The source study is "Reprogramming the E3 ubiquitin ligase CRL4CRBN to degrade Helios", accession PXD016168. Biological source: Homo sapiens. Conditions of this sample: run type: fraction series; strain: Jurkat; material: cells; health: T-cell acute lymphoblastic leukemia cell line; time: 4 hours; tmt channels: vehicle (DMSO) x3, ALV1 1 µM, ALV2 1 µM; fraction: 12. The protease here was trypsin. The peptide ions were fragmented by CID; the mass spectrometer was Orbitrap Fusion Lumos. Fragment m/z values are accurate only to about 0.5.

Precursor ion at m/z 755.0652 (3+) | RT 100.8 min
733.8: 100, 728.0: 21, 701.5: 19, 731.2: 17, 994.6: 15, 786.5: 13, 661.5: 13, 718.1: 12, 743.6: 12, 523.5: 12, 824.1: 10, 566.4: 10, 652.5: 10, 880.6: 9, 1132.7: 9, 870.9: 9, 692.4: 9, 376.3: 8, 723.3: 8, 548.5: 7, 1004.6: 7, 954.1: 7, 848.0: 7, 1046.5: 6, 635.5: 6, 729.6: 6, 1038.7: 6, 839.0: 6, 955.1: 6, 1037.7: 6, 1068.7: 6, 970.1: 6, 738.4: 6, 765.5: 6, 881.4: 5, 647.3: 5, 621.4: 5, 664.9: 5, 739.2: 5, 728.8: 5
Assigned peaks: 376.3 (y1 +K(+229.16)), 523.5 (y2 +F), 652.5 (y3 +E), 765.5 (y4 +L), 880.6 (y5 +D), 994.6 (y6 +N), 566.4 (y7++ +H), 1004.6 (b7), 1132.7 (b8 +Q), 692.4 (b10++ +HN), 870.9 (b13++ +DLE), 621.4 (y8-H2O++), 786.5 (b5-H2O), 881.4 (y5 13C)
Likeliest peptide: (+229.16)-LLSNM(+15.99)EAQHNDLEFK(+229.16) (0.98)
Modifications: a TMT 6/10/11-plex tag on the N-terminus, oxidation on M5 and a TMT 6/10/11-plex tag on K15
Elemental formula: C93[13C]8H161N23[15N]2O31S
Intensity explained: 29%
Bonds covered: 8 of 14
Species: Homo sapiens
Stretches of unproven order: L1-A7